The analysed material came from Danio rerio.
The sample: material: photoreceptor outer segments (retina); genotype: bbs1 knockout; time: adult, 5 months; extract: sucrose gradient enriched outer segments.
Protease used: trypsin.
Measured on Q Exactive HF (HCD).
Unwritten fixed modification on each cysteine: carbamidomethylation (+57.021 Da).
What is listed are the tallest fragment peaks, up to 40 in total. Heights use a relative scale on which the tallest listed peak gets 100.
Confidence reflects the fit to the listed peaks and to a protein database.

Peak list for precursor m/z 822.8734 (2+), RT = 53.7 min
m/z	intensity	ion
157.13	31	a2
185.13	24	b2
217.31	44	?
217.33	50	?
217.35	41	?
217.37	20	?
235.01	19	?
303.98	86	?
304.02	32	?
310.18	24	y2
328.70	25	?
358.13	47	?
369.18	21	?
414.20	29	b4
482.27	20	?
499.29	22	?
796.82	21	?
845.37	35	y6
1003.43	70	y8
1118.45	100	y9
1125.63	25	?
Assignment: ALDNLDGTDYEQYK
Certainty: fairly high
Next best: -
Modified residues: none
Monoisotopic mass: 1643.7315 Da
Error: +0.5 ppm
Cleavages seen: 6 of 13
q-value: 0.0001
Source protein: Apolipoprotein A-Ia (apoa1a, O42363)
Taxon: Danio rerio
Measured neutral mass: 1643.732 Da
Order not shown by the fragments: A1-L2, D3-N4, G7-T8, D9-Q12, Y13-K14